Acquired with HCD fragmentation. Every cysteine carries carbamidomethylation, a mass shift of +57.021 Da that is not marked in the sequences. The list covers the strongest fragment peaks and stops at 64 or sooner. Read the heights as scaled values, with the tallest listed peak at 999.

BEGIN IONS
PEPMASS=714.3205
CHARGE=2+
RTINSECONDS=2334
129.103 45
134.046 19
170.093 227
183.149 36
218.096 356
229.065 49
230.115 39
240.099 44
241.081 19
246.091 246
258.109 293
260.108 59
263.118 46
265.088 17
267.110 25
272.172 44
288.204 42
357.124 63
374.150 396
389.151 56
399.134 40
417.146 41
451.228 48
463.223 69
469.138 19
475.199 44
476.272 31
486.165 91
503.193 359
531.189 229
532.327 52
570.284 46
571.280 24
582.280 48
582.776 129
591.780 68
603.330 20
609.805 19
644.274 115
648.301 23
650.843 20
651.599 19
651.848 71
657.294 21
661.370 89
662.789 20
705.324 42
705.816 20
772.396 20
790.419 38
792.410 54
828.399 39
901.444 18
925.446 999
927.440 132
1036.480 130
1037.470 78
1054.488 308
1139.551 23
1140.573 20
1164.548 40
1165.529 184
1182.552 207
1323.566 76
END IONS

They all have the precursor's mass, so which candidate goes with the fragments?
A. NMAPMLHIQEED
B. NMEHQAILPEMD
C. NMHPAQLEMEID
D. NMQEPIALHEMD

Answer: D
Matched b and y fragment ions: 6 for A, 7 for B, 5 for C and 15 for D.

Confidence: 99%
Ions assigned:
134.046 y1
218.096 a2
229.065 b2-NH3
230.115 internal-QE-CO
240.099 internal-QE-H2O
246.091 b2
258.109 internal-QE
260.108 internal-MQ
265.088 y2
267.110 internal-HE
357.124 b3-NH3
374.150 b3
389.151 internal-MQE
451.228 internal-ALHE
463.223 y8²⁺
475.199 a4
486.165 b4-NH3
503.193 b4
531.189 y4
532.327 internal-PIALH
582.280 b10²⁺
582.776 y10-H2O²⁺
591.780 y10²⁺
644.274 y5
648.301 y11-H2O²⁺
657.294 y11²⁺
661.370 internal-PIALHE
705.324 parent-H2O²⁺
705.816 parent-NH3²⁺
828.399 y7
925.446 y8
1036.480 y9-H2O
1054.488 y9
1164.548 y10-H2O
1165.529 y10-NH3
1182.552 y10